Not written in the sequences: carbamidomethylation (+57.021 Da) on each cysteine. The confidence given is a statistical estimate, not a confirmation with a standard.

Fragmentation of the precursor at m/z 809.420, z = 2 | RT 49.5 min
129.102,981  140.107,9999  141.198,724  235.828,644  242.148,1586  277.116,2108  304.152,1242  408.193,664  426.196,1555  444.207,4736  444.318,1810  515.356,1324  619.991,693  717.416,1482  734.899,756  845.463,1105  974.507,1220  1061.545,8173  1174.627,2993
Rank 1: SDGK[Propionyl]ISEQSDAK[Propionyl]LK
Confidence in the match: probable, 90%
Elemental formula: C68H116N18O27 | Matched intensity: 62% | Bond coverage: 7 of 13
Assigned peaks: 129.102 y1-H2O; 242.148 internal-GK[Propionyl]; 426.196 b4-H2O; 444.207 b4; 444.318 y3; 515.356 y4; 717.416 y6; 845.463 y7; 974.507 y8; 1061.545 y9; 1174.627 y10

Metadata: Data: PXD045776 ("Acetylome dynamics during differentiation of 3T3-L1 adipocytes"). This sample is of Mus musculus origin. Sample details: strain: 3T3-L1; material: differentiating adipocyte cells; extract: acetyl-lysine peptide immunoaffinity enrichment. Protease for the digest: trypsin. Analysis was carried out on Q Exactive HF.